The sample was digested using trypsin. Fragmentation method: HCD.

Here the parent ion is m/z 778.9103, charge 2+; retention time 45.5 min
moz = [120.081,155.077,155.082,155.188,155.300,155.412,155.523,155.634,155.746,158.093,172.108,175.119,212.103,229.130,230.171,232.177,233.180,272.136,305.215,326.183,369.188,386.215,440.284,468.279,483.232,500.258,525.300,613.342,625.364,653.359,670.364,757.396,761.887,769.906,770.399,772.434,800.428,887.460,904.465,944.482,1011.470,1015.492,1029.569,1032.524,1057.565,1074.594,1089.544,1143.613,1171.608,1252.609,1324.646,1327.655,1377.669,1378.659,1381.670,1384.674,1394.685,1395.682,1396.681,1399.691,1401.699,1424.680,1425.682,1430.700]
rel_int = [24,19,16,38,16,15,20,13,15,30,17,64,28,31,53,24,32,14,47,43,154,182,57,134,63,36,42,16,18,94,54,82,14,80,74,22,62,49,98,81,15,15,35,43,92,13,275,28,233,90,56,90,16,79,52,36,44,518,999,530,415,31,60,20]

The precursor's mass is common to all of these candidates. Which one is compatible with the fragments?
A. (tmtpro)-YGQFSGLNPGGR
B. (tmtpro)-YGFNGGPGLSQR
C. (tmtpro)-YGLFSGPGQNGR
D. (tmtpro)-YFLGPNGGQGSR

A ((tmtpro)-YGQFSGLNPGGR). Number of matched b and y ions: 17 for A, 6 for B, 5 for C and 3 for D.

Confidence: near certain
Assigned peaks:
imm(F): 120.081
y1-NH3: 158.093
y1: 175.119
int PGG: 212.103
y3-NH3: 272.136
tag ion: 305.215
y4-NH3: 369.188
y4: 386.215
a1: 440.284
b1: 468.279
y5-NH3: 483.232
y5: 500.258
b2: 525.300
y6: 613.342
a3: 625.364
b3: 653.359
y7: 670.364
y8: 757.396
precursor-H2O++: 769.906
precursor-NH3++: 770.399
a4: 772.434
b4: 800.428
b5: 887.460
y9: 904.465
b6: 944.482
y10-NH3: 1015.492
a7: 1029.569
y10: 1032.524
b7: 1057.565
y11: 1089.544
a8: 1143.613
b8: 1171.608